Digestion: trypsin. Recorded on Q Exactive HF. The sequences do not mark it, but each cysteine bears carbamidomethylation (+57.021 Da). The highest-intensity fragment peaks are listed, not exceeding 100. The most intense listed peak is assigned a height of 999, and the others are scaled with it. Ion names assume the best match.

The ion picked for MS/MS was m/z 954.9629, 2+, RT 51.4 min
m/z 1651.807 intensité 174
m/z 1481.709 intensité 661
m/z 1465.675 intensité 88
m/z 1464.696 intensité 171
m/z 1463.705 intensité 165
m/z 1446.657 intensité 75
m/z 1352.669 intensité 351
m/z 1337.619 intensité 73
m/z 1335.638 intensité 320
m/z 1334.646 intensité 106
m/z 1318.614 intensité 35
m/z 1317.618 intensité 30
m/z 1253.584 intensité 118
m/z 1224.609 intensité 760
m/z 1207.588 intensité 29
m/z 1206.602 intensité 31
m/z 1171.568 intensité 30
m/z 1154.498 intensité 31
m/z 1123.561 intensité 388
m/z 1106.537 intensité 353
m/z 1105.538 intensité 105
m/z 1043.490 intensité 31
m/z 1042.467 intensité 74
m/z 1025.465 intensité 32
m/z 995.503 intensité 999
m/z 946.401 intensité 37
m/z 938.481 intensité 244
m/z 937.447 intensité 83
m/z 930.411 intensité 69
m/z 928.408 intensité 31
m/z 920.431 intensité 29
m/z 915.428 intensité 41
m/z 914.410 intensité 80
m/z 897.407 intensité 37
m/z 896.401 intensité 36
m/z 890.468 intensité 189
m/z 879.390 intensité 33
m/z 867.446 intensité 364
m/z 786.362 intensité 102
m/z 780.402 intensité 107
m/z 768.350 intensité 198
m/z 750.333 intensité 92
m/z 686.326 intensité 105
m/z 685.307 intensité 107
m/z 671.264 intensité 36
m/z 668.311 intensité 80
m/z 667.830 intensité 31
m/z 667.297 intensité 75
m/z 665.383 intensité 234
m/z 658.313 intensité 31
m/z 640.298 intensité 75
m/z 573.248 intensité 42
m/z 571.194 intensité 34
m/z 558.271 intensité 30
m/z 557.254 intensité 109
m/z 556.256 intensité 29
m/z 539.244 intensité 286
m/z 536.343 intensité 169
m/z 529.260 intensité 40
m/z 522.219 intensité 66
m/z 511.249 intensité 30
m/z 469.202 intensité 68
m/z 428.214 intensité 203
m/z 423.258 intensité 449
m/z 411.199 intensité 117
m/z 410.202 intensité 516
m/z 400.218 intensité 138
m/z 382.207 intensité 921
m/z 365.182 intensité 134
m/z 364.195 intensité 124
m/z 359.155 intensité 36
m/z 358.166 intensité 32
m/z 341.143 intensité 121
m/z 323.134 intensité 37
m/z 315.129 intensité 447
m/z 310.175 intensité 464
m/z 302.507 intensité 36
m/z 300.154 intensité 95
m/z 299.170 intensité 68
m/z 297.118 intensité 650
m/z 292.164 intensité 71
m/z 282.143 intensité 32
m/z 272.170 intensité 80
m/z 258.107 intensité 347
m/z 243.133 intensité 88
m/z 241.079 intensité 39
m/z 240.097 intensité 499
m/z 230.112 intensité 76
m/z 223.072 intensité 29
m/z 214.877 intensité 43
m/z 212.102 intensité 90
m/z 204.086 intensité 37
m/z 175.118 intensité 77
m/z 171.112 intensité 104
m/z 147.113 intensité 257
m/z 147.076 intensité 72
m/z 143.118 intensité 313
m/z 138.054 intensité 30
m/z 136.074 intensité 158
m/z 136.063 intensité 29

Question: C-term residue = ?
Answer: Lysine, i.e. K.

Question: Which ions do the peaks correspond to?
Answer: 147.11 = y1, 310.18 = y2, 423.26 = y3, 536.34 = y4, 665.38 = y5, 780.40 = y6, 867.45 = y7, 938.48 = y8, 995.50 = y9, 1123.56 = y10, 1224.61 = y11, 1352.67 = y12, 1481.71 = y13, 1651.81 = y15, 258.11 = b2, 315.13 = b3, 428.21 = b4, 557.25 = b5, 685.31 = b6, 786.36 = b7, 914.41 = b8, 1042.47 = b10, 292.16 = y2-H2O, 1105.54 = y10-H2O, 1106.54 = y10-NH3, 1206.60 = y11-H2O, 1207.59 = y11-NH3, 1334.65 = y12-H2O, 1335.64 = y12-NH3, 667.83 = y12-H2O++, 1463.71 = y13-H2O, 1464.70 = y13-NH3, 240.10 = b2-H2O, 241.08 = b2-NH3, 297.12 = b3-H2O, 410.20 = b4-H2O, 539.24 = b5-H2O, 667.30 = b6-H2O, 768.35 = b7-H2O, 896.40 = b8-H2O, 230.11 = a2, 400.22 = a4, 529.26 = a5, 143.12 = GI-CO internal, 171.11 = GI internal, 243.13 = IE internal, 282.14 = GIE-H2O internal, 299.17 = QGI internal, 300.15 = GIE internal, 341.14 = EQT-H2O internal, 359.16 = EQT internal, 136.07 = imm Y, 897.41 = b8-H2O isotope

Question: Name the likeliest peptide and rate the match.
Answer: EQGIEQTQGASDEILYK (99%)

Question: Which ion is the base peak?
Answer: The ion y9 accounts for m/z 995.503: the last 9 residues (GASDEILYK), charge 1+.

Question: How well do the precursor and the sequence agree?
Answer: The calculated m/z is 954.9629, so the error is 0.0 ppm.

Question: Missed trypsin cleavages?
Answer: None were missed.

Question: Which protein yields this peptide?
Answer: Phenylalanine--tRNA ligase beta subunit (A0A7M6UUY0), residues 48 to 64.